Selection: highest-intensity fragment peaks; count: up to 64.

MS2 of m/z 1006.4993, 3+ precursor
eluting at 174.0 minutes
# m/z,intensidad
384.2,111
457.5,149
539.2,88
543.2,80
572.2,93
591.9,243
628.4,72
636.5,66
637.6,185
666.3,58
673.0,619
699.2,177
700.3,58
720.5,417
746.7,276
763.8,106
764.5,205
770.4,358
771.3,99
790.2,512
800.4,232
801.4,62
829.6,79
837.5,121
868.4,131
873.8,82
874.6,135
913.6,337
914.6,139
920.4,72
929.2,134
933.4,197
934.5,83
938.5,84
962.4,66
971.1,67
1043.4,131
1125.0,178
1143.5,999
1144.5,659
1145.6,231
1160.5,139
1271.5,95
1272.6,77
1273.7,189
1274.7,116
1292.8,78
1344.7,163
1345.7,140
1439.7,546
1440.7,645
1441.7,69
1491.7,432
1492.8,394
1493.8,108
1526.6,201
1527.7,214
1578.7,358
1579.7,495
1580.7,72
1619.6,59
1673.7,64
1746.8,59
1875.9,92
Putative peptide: [+229.1629]-QGQSGIISC[+57.0215]IAFSPAQPLYAC[+57.0215]GSYGR
Probability correct: 0.99
Next best: none in contention
PTMs: a TMT 6/10/11-plex tag on the N-terminus, carbamidomethylation on C9 and carbamidomethylation on C21 | Formula: C129[13C]4H206N35[15N]O40S2 | Calculated mass: 3016.4738 Da | Mass error: +0.8 ppm | Backbone bonds with an ion: 14 of 25 | Species: Homo sapiens | Observed mass: 3016.476 Da
Identified fragments: 1143.5 = y10+ | 1144.5 = y10+ M+1 | 673.0 = b11++ | 1439.7 = y13+ | 790.2 = b13++ | 1491.7 = b12+ | 720.5 = y13++ | 1492.8 = b12+ M+1 | 1578.7 = b13+ | 770.4 = y7+ | 913.6 = b7+ | 800.4 = b6+ | 1527.7 = y14+ M+1 | 1526.6 = y14+ | 933.4 = y8+ | 1273.7 = b10+ | 1125.0 = b19++ | 699.2 = y6+ | 1344.7 = b11+ | 457.5 = b7++ | 1345.7 = b11+ M+1 | 1160.5 = b9+ | 914.6 = b7+ M+1 | 929.2 = b16-H2O++ or y17++ | 1043.4 = b18++ | 837.5 = y15++ | 1274.7 = b10+ M+1 | 763.8 = y14++ | 771.3 = y7+ M+1 | 1271.5 = y11+ | 572.2 = y10++ | 539.2 = y5+ | 938.5 = b16++ | 934.5 = y8+ M+1 | 873.8 = b15++ | 543.2 = b3+ | 829.6 = b14-H2O++ | 1272.6 = y11+ M+1 | 920.4 = y17-H2O++ | 636.5 = y11++ | 1673.7 = y15+ | 801.4 = b6+ M+1 | 1746.8 = b15+ | 700.3 = y6+ M+1

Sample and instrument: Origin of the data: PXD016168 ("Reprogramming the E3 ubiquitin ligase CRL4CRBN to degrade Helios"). The sample was obtained from Homo sapiens. Recorded for this sample: run type: fraction series; strain: Jurkat; material: cells; health: T-cell acute lymphoblastic leukemia cell line; time: 4 hours; tmt channels: vehicle (DMSO) x3, ALV1 1 µM, ALV2 1 µM; fraction: 3. Proteolysis: trypsin. Fragmentation by CID; spectra measured on Orbitrap Fusion Lumos. Fragment masses are of low resolution, good to about 0.5 m/z.